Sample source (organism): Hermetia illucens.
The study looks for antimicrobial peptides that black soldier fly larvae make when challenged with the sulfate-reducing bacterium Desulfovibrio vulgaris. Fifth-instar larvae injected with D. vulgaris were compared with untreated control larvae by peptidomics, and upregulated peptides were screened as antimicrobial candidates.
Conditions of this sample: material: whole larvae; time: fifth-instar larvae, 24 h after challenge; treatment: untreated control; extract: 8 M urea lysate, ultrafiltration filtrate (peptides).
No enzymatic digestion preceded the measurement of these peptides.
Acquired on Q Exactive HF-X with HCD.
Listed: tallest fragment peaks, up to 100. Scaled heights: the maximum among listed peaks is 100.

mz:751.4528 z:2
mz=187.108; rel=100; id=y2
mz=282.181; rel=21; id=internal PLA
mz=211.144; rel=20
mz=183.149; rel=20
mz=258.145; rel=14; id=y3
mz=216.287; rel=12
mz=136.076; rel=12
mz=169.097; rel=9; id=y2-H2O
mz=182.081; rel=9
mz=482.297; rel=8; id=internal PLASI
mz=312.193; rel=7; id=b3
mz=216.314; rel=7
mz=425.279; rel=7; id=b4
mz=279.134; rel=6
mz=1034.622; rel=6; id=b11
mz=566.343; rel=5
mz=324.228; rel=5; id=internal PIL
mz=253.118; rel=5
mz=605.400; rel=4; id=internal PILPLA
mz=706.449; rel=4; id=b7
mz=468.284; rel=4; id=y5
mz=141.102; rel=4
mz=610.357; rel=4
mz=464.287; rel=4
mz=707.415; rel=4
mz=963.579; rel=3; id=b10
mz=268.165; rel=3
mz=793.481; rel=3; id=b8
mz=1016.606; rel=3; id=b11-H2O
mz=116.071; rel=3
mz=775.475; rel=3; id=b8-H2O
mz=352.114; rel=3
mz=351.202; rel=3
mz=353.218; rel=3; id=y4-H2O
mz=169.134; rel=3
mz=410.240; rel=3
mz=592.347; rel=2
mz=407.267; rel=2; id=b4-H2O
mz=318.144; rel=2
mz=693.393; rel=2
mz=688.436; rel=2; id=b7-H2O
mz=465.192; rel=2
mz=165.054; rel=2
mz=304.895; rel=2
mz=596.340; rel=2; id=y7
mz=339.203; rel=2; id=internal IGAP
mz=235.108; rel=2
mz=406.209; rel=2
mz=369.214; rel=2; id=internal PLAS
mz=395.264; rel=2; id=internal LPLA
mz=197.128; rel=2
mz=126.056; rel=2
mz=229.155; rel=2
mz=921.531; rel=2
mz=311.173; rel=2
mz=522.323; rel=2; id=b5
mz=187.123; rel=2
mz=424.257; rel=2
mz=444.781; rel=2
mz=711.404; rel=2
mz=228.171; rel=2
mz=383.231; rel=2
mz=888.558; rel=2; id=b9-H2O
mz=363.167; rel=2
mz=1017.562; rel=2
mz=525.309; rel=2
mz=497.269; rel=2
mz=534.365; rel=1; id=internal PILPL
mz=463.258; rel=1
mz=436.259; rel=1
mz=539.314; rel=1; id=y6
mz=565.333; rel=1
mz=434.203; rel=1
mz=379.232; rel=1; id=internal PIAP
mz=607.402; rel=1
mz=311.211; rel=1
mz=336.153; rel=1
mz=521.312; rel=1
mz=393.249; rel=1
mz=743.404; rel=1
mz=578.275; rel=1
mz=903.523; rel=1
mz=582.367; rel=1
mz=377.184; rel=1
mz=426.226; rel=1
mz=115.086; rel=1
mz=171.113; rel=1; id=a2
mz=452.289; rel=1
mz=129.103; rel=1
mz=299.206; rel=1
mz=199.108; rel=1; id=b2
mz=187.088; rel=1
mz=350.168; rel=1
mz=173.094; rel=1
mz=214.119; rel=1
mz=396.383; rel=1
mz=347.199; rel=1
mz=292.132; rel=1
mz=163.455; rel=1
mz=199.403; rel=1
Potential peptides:
1. TPILPLASIGAPIAPA | 0.99
Elemental formula: C71H120N16O19
Monoisotopic mass: 1500.8916 Da
Precursor mass error: -0.3 ppm
Intensity explained: 52%
Residues the ladder does not order: T1-P2, L6-A7, P12-I13, P15-A16